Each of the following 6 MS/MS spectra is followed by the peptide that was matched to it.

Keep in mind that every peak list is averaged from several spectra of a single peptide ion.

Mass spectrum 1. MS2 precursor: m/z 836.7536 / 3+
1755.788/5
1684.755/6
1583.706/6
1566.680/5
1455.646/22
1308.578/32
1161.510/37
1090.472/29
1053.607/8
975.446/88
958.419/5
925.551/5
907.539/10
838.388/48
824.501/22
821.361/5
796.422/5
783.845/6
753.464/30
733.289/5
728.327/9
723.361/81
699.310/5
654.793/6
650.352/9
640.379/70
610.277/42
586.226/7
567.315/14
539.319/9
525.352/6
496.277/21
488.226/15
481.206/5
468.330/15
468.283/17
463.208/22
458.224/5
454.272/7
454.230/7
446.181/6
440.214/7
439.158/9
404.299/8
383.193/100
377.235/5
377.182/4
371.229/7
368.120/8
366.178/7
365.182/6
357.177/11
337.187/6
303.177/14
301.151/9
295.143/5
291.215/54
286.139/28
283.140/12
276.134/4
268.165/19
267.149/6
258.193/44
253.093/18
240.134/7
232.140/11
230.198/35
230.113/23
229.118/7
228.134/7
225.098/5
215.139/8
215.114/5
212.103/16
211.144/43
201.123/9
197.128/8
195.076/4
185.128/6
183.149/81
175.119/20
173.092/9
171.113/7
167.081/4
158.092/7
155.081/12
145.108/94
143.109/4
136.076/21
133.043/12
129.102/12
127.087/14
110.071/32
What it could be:
1) [iTRAQ4plex]-LPIGDIATQFFADHDIFC[Carbamidomethyl]AGR, 0.99
Modified residues: an iTRAQ 4-plex tag on the N-terminus and carbamidomethylation on C18 | Organism: Plasmodium falciparum
Peak assignments: [(110.071, "imm(H)"), (133.043, "imm(C(cam))"), (145.108, "whole tag"), (155.081, "int(AT-H2O)"), (158.092, "y1-NH3+"), (171.113, "int(IG)"), (173.092, "int(AT)"), (175.119, "y1+"), (183.149, "int(PI-CO)"), (185.128, "int(IA)"), (201.123, "int(DI-CO)"), (211.144, "int(PI)"), (212.103, "int(TQ-H2O)"), (215.114, "y2-NH3+"), (225.098, "int(DH-CO)"), (229.118, "int(DI)"), (230.113, "int(TQ)"), (230.198, "a1+"), (232.140, "y2+"), (253.093, "int(DH)"), (258.193, "b1+"), (267.149, "int(FF-CO)"), (268.165, "int(PIG)"), (276.134, "int(QF)"), (283.140, "int(ATQ-H2O)"), (286.139, "int(IGD)"), (295.143, "int(FF)"), (301.151, "int(ATQ)"), (303.177, "y3+"), (357.177, "int(GDIA)"), (366.178, "int(FFA)"), (368.120, "int(DHD)"), (377.182, "int(TQF)"), (383.193, "int(PIGD)"), (439.158, "int(ADHD)"), (446.181, "y4-NH3+"), (463.208, "y4+"), (468.330, "b3+"), (481.206, "int(FFAD)"), (488.226, "y8++"), (496.277, "int(PIGDI)"), (525.352, "b4+"), (567.315, "int(PIGDIA)"), (610.277, "y5+"), (640.379, "b5+"), (654.793, "y11++"), (723.361, "y6+"), (728.327, "y12++"), (753.464, "b6+"), (783.845, "y13-NH3++"), (821.361, "y7-NH3+"), (824.501, "b7+"), (838.388, "y7+"), (907.539, "b8-H2O+"), (925.551, "b8+"), (958.419, "y8-NH3+"), (975.446, "y8+"), (1053.607, "b9+"), (1090.472, "y9+"), (1161.510, "y10+"), (1308.578, "y11+"), (1455.646, "y12+"), (1566.680, "y13-NH3+"), (1583.706, "y13+"), (1684.755, "y14+"), (1755.788, "y15+")]

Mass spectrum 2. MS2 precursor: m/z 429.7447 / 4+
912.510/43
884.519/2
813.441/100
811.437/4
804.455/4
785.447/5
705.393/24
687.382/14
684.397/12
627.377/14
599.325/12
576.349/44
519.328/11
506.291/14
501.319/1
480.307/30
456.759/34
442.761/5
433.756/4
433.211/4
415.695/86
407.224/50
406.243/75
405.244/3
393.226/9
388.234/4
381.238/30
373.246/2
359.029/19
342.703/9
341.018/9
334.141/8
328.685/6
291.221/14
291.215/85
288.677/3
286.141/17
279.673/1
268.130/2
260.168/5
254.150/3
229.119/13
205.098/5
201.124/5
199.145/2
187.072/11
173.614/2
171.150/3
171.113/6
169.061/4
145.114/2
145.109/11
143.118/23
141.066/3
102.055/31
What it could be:
1) [iTRAQ4plex]-HVVFGEVVEGLDK[iTRAQ4plex], 0.99
Modified residues: an iTRAQ 4-plex tag on the N-terminus and an iTRAQ 4-plex tag on K13
Peak assignments: [(102.055, "imm(E)"), (143.118, "int(GL-CO)"), (145.109, "whole tag"), (169.061, "int(GE-H2O)"), (171.113, "int(GL)"), (171.150, "int(VV-CO)"), (187.072, "int(GE)"), (199.145, "int(VV)"), (201.124, "int(EV-CO)"), (205.098, "int(FG)"), (229.119, "int(EV)"), (260.168, "y3++"), (268.130, "int(GEV-H2O)"), (279.673, "y4-H2O++"), (286.141, "int(GEV)"), (288.677, "y4++"), (291.215, "y1+"), (334.141, "int(FGE)"), (342.703, "b5++"), (381.238, "b2+"), (388.234, "y2-H2O+"), (406.243, "y2+"), (407.224, "b6++"), (433.211, "int(VFGE)"), (456.759, "b7++"), (480.307, "b3+"), (501.319, "y3-H2O+"), (506.291, "b8++"), (519.328, "y3+"), (576.349, "y4+"), (599.325, "b10++"), (627.377, "b4+"), (684.397, "b5+"), (687.382, "y5-H2O+"), (705.393, "y5+"), (785.447, "a6+"), (804.455, "y6+"), (813.441, "b6+"), (884.519, "a7+"), (912.510, "b7+")]

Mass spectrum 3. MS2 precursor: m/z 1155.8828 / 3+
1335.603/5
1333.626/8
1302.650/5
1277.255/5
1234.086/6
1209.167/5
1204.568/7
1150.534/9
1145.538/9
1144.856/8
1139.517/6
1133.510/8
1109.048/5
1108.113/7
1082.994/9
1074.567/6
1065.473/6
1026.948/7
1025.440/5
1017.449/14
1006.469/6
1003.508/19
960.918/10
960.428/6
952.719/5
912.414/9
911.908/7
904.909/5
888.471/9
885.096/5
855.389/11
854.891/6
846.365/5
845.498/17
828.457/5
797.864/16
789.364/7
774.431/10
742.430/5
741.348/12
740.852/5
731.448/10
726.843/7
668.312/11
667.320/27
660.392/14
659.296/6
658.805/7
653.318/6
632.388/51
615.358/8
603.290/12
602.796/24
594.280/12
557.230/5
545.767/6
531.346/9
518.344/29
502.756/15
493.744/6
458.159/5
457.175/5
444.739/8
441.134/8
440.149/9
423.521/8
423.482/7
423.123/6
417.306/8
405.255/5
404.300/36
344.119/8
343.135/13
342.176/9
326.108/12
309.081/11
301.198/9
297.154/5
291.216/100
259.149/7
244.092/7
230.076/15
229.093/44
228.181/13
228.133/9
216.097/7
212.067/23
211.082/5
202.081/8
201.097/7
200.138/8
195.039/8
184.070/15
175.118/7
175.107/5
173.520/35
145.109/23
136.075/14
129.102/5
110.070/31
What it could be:
1) [iTRAQ4plex]-K[iTRAQ4plex]NENNDSNEFNNNNNINNNDNVNNIK[iTRAQ4plex], 0.99
Modified residues: an iTRAQ 4-plex tag on the N-terminus, an iTRAQ 4-plex tag on K1 and an iTRAQ 4-plex tag on K26
Peak assignments: [(145.109, "whole tag"), (184.070, "int(SN-H2O)"), (200.138, "int(NI-CO)"), (201.097, "int(NN-CO)"), (202.081, "int(SN)"), (216.097, "int(NE-CO)"), (228.133, "int(NI)"), (229.093, "int(NN)"), (230.076, "int(ND)"), (244.092, "int(NE)"), (291.216, "y1+"), (342.176, "int(NNI)"), (343.135, "int(NNN)"), (344.119, "int(NND)"), (404.300, "y2+"), (417.306, "b1+"), (444.739, "b5++"), (457.175, "int(NNNN)"), (458.159, "int(NNND)"), (493.744, "b6-NH3++"), (518.344, "y3+"), (531.346, "b2+"), (545.767, "b7++"), (594.280, "b8-NH3++"), (602.796, "b8++"), (603.290, "b8++ iso1"), (615.358, "y4-NH3+"), (632.388, "y4+"), (658.805, "b9-NH3++"), (659.296, "b9-NH3++ iso1"), (660.392, "b3+"), (667.320, "b9++"), (731.448, "y5+"), (740.852, "b10++"), (774.431, "b4+"), (789.364, "b11-NH3++"), (797.864, "b11++"), (828.457, "y6-NH3+"), (845.498, "y6+"), (846.365, "b12-NH3++"), (854.891, "b12++"), (855.389, "b12++ iso1"), (888.471, "b5+"), (911.908, "b13++"), (912.414, "b13++ iso1"), (960.428, "b14-NH3++"), (960.918, "b14-NH3++ iso1"), (1003.508, "b6+"), (1017.449, "b15-NH3++"), (1074.567, "y8+"), (1139.517, "b17++"), (1204.568, "b8+"), (1302.650, "y10+"), (1333.626, "b9+")]

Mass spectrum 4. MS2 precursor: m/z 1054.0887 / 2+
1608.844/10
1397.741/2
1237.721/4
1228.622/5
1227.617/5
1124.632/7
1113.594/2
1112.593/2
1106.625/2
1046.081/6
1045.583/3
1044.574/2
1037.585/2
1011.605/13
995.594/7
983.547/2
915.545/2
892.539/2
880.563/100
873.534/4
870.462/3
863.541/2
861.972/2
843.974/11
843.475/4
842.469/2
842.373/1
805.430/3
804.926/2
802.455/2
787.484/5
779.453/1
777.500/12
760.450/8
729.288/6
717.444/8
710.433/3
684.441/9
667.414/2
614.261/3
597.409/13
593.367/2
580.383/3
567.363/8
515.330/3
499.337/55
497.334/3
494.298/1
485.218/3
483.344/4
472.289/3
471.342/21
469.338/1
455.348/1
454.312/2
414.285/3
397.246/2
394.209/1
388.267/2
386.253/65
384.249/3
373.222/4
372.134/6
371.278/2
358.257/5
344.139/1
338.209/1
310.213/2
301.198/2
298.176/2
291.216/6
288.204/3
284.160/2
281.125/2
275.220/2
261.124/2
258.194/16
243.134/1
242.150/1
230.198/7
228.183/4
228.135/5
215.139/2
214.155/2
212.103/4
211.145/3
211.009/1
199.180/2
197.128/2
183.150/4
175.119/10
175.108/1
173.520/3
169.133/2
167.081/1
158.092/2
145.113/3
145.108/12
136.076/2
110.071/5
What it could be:
1) [iTRAQ4plex]-LQLPNC[Carbamidomethyl]IEDPVSPIVLR, 0.99
Modified residues: an iTRAQ 4-plex tag on the N-terminus and carbamidomethylation on C6
Peak assignments: [(145.108, "whole tag"), (158.092, "y1-NH3+"), (169.133, "int(PV-CO)"), (175.119, "y1+"), (183.150, "int(LP-CO)"), (197.128, "int(PV)"), (211.145, "int(LP)"), (212.103, "int(PN)"), (214.155, "int(QL-CO)"), (215.139, "int(IE-CO)"), (230.198, "a1+"), (242.150, "int(QL)"), (243.134, "int(IE)"), (258.194, "b1+"), (284.160, "int(PVS)"), (288.204, "y2+"), (298.176, "int(SPI)"), (310.213, "int(PIV)"), (358.257, "a2+"), (372.134, "int(PNC[Carbamidomethyl])"), (386.253, "b2+"), (397.246, "int(VSPI)"), (471.342, "a3+"), (485.218, "int(LPNC[Carbamidomethyl])"), (494.298, "int(PVSPI)"), (499.337, "b3+"), (580.383, "y5-NH3+"), (593.367, "int(PVSPIV)"), (597.409, "y5+"), (614.261, "int(PNC[Carbamidomethyl]IE)"), (667.414, "y6-NH3+"), (684.441, "y6+"), (710.433, "b5+"), (729.288, "int(PNC[Carbamidomethyl]IED)"), (804.926, "y14++"), (805.430, "y14++ iso1"), (842.469, "a6+"), (863.541, "y8-NH3+"), (870.462, "b6+"), (880.563, "y8+"), (983.547, "b7+"), (995.594, "y9+"), (1045.583, "precursor-NH3++"), (1046.081, "precursor-NH3++ iso1"), (1106.625, "y10-H2O+"), (1112.593, "b8+"), (1113.594, "b8+ iso1"), (1124.632, "y10+"), (1227.617, "b9+"), (1228.622, "b9+ iso1"), (1237.721, "y11+"), (1397.741, "y12+"), (1608.844, "y14+")]

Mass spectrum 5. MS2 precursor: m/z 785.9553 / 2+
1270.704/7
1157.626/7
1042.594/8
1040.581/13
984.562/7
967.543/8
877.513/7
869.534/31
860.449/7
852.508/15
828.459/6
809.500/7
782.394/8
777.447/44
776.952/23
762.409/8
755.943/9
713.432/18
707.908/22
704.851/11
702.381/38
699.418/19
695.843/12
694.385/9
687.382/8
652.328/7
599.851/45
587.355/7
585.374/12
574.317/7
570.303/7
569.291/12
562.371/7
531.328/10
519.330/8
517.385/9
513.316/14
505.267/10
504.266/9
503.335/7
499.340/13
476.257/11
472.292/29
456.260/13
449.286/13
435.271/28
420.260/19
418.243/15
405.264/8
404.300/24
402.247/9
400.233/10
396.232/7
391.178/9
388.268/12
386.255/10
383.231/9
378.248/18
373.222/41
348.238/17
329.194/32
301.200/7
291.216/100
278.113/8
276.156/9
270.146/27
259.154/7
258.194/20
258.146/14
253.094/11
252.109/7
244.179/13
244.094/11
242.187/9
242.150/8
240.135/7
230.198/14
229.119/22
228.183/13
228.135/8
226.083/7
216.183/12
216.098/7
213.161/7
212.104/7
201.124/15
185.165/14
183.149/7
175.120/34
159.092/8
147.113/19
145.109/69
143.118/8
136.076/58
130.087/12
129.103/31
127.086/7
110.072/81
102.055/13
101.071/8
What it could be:
1) [iTRAQ4plex]-IDTLDSALLRPGR, 0.99
Modified residues: an iTRAQ 4-plex tag on the N-terminus
Peak assignments: [(145.109, "whole tag"), (175.120, "y1+"), (230.198, "a1+"), (258.194, "b1+"), (329.194, "y3+"), (373.222, "b2+"), (435.271, "y8++"), (456.260, "b3-H2O+"), (587.355, "b4+"), (599.851, "y11++"), (702.381, "b5+"), (776.952, "precursor-H2O++"), (777.447, "precursor-NH3++"), (852.508, "y8-NH3+"), (860.449, "b7+"), (869.534, "y8+"), (967.543, "y9-NH3+"), (984.562, "y9+")]

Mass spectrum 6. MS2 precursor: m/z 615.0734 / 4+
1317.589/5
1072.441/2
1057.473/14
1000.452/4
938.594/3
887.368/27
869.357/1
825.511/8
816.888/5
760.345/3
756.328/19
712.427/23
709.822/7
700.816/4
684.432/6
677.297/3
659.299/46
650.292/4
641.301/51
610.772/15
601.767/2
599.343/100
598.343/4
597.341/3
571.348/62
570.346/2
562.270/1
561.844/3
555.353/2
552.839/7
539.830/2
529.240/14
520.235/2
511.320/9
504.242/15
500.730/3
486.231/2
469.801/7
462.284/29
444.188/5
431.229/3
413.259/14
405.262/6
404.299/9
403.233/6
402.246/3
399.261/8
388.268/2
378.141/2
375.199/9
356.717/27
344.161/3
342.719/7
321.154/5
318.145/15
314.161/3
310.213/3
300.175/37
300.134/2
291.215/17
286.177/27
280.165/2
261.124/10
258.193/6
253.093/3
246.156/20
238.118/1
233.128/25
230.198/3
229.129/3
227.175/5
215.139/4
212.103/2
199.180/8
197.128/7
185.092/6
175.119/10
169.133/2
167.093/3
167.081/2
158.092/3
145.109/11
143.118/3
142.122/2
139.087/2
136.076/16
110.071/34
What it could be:
1) [iTRAQ4plex]-LFGHLILTTPYGIMDHEEAR, 0.99
Modified residues: an iTRAQ 4-plex tag on the N-terminus
Peak assignments: [(110.071, "imm(H)"), (136.076, "imm(Y)"), (145.109, "whole tag"), (158.092, "y1-NH3+"), (175.119, "y1+"), (197.128, "int(LT-H2O)"), (199.180, "int(LI-CO)"), (215.139, "int(LT)"), (227.175, "int(LI)"), (229.129, "y2-NH3+"), (230.198, "a1+"), (233.128, "int(PY-CO)"), (246.156, "y2+"), (253.093, "int(DH)"), (258.193, "b1+"), (261.124, "int(PY)"), (300.175, "b4++"), (318.145, "int(PYG)"), (321.154, "y5++"), (356.717, "b5++"), (375.199, "y3+"), (405.262, "b2+"), (413.259, "b6++"), (431.229, "int(PYGI)"), (444.188, "y7++"), (462.284, "b3+"), (469.801, "b7++"), (486.231, "y4-H2O+"), (500.730, "y8++"), (504.242, "y4+"), (511.320, "b8-H2O++"), (520.235, "y9-H2O++"), (529.240, "y9++"), (561.844, "b9-H2O++"), (562.270, "int(PYGIM)"), (571.348, "a4+"), (599.343, "b4+"), (601.767, "y10-H2O++"), (610.772, "y10++"), (641.301, "y5+"), (650.292, "y11-H2O++"), (659.299, "y11++"), (677.297, "int(PYGIMD)"), (684.432, "a5+"), (700.816, "y12-H2O++"), (709.822, "y12++"), (712.427, "b5+"), (756.328, "y6+"), (760.345, "y13++"), (816.888, "y14++"), (825.511, "b6+"), (869.357, "y7-H2O+"), (887.368, "y7+"), (938.594, "b7+"), (1000.452, "y8+"), (1057.473, "y9+"), (1317.589, "y11+")]

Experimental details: The sample derives from Plasmodium falciparum. The peptide ions were fragmented by HCD.